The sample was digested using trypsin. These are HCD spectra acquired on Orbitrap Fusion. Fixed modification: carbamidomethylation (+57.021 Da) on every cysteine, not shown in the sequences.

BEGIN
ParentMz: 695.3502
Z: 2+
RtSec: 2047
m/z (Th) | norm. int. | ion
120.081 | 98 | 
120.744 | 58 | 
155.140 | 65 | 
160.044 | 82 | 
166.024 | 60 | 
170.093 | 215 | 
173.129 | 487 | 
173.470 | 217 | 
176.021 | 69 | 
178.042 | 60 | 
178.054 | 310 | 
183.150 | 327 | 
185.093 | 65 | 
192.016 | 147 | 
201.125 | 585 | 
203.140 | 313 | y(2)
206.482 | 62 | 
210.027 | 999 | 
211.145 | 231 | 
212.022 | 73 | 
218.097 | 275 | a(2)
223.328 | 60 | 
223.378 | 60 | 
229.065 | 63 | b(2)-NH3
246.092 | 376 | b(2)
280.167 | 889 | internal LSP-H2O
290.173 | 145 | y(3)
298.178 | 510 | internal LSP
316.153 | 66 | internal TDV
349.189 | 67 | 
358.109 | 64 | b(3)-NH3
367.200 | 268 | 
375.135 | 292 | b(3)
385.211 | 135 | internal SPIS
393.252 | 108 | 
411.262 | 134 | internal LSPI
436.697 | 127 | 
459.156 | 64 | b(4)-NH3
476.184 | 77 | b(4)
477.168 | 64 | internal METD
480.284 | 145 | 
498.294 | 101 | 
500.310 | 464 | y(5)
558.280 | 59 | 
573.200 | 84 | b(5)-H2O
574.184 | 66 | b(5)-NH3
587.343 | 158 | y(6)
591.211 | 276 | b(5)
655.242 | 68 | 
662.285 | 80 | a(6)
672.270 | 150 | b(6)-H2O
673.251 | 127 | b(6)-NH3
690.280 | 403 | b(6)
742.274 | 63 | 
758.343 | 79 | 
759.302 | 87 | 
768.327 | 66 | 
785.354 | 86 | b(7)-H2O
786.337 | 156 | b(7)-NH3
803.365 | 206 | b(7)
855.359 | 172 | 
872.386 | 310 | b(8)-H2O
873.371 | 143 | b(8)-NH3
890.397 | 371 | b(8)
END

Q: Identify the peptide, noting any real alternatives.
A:
1. NMETDVLSPISLA	0.99

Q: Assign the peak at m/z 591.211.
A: The peak at m/z 591.211 is the ion b(5), which here means the first 5 residues (NMETD), charge 1+.

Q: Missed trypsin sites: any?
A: No, none.